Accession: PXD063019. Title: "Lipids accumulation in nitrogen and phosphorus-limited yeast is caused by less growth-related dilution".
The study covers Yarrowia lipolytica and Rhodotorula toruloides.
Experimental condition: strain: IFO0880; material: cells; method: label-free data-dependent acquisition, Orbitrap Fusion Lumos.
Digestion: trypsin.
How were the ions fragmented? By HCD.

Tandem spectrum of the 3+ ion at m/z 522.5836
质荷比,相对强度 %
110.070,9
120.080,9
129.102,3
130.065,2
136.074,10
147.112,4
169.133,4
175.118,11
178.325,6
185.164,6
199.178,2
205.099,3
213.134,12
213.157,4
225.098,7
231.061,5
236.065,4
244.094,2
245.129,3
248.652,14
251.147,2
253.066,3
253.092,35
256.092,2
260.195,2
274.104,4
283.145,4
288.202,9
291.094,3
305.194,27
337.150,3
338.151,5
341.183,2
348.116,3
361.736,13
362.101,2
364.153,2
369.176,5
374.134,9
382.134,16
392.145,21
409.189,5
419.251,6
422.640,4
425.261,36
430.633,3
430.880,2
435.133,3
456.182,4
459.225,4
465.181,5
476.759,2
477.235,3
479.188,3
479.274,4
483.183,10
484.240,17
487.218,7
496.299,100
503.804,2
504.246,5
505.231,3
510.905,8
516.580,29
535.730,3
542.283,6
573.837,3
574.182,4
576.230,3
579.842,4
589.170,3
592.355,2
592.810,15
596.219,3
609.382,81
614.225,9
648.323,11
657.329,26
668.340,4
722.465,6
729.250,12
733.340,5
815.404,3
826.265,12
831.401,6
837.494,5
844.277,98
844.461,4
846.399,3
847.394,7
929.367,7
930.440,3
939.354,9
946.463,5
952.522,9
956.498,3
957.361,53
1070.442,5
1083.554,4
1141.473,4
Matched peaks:
175.118 → y1 +R
288.202 → y2 +L
425.261 → y3 +H
213.134 → y3++
496.299 → y4 +A
248.652 → y4++
609.382 → y5 +L
305.194 → y5++
722.465 → y6 +I
361.736 → y6++
837.494 → y7 +D
419.251 → y7++
952.522 → y8 +D
476.759 → y8++
1083.554 → y9 +M
542.283 → y9++
592.810 → y10++ +T
657.329 → y11++ +E
484.240 → y12+++ +H
253.092 → b2 +DH
382.134 → b3 +E
483.183 → b4 +T
614.225 → b5 +M
729.250 → b6 +D
844.277 → b7 +D
422.640 → b7++
957.361 → b8 +I
479.188 → b8++
1070.442 → b9 +L
535.730 → b9++
1141.473 → b10 +A
479.274 → y4-NH3
592.355 → y5-NH3
648.323 → y11-H2O++
596.219 → b5-H2O
826.265 → b7-H2O
939.354 → b8-H2O
225.098 → a2
929.367 → a8
516.580 → prec-H2O+++
231.061 → DD internal
362.101 → MDD internal
110.070 → imm H
Ranking:
#1 DHETMDDILAHLR - 0.99
Modified residues: none
Precursor mass error: -0.9 ppm
Matched intensity: 75%
Cleavages seen: 12 of 12